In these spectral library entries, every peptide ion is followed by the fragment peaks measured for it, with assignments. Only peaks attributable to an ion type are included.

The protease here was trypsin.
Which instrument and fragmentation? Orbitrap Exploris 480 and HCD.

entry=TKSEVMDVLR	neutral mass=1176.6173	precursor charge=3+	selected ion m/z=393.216
         m/z       I(rel)          Ion
     104.054          525   immonium M
     175.120          230        y(1)+
     189.089           51 internal-SE-CO
     212.140           27    b(2)-H2O+
     215.104           52   b(4)-NH3++
     217.083           65  internal-SE
     230.151           76        b(2)+
     247.076           27  internal-MD
     271.179           77    y(2)-NH3+
     288.204          241        y(2)+
     299.175           25    b(3)-H2O+
     316.151           58 internal-SEV
     317.181           31        b(3)+
     387.273          331        y(3)+
     428.219           59    b(4)-H2O+
     446.227          135        b(4)+
     502.301          999        y(4)+
     517.302           56        a(5)+
     527.284           81    b(5)-H2O+
     545.294          206        b(5)+
     633.345          344        y(5)+
//
Certainty: almost certain

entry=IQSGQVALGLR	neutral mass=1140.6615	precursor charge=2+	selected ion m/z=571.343
         m/z       I(rel)          Ion
     101.072           30   immonium Q
     175.120           42        y(1)+
     214.156           33        a(2)+
     216.100           24  internal-QS
     225.125           92    b(2)-NH3+
     242.151          209        b(2)+
     273.120           36 internal-QSG
     329.182           27        b(3)+
     345.226           78        y(3)+
     458.310           60        y(4)+
     505.794          134  y(10)-H2O++
     529.349          162        y(5)+
     628.418          112        y(6)+
     756.473           39        y(7)+
     813.499          183        y(8)+
     883.512           28    y(9)-NH3+
     900.531          999        y(9)+
    1011.566           82   y(10)-NH3+
    1028.591           53       y(10)+
//
Certainty: almost certain

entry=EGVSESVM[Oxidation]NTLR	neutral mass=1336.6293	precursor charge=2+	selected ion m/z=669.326
         m/z       I(rel)          Ion
     102.056           66        a(1)+
     159.114           59 internal-VS-CO
     169.062          142    b(2)-H2O+
     175.120          194        y(1)+
     187.072          602        b(2)+
     187.109           79  internal-VS
     189.088           82 internal-SE-CO
     199.073          197 internal-SE-H2O
     217.083          183  internal-SE
     268.130          131    b(3)-H2O+
     286.143          150        b(3)+
     288.206           74        y(2)+
     355.164          196    b(4)-H2O+
     389.253           86        y(3)+
     503.298          251        y(4)+
     526.759           65       y(9)++
     586.331          157  y(5)-CH4SO+
     650.333          483        y(5)+
     685.407          152  y(6)-CH4SO+
     749.401          319        y(6)+
     772.434          418  y(7)-CH4SO+
     836.434          942        y(7)+
     901.484          179  y(8)-CH4SO+
     947.469           82    y(8)-H2O+
     965.477          411        y(8)+
     988.511          546  y(9)-CH4SO+
    1034.503           89    y(9)-H2O+
    1052.511          999        y(9)+
//
Certainty: almost certain

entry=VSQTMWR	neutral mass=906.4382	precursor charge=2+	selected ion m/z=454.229
         m/z       I(rel)          Ion
     101.071          178   immonium Q
     104.054           38   immonium M
     158.093           23    y(1)-NH3+
     159.093           36   immonium W
     159.114          251        a(2)+
     169.098           27    b(2)-H2O+
     175.120          189        y(1)+
     187.109          159        b(2)+
     216.099           87  internal-SQ
     297.157           40    b(3)-H2O+
     317.148           28 internal-SQT
     344.174           57    y(2)-NH3+
     352.173          218   y(5)-H2O++
     361.201          172        y(2)+
     395.689           78   y(6)-H2O++
     396.183           62   y(6)-NH3++
     492.241          214        y(3)+
     575.279           25    y(4)-H2O+
     576.267           27    y(4)-NH3+
     593.290          687        y(4)+
     703.340           83    y(5)-H2O+
     704.324          166    y(5)-NH3+
     721.348          584        y(5)+
     790.370          158    y(6)-H2O+
     791.362          142    y(6)-NH3+
     808.381          999        y(6)+
//
Certainty: almost certain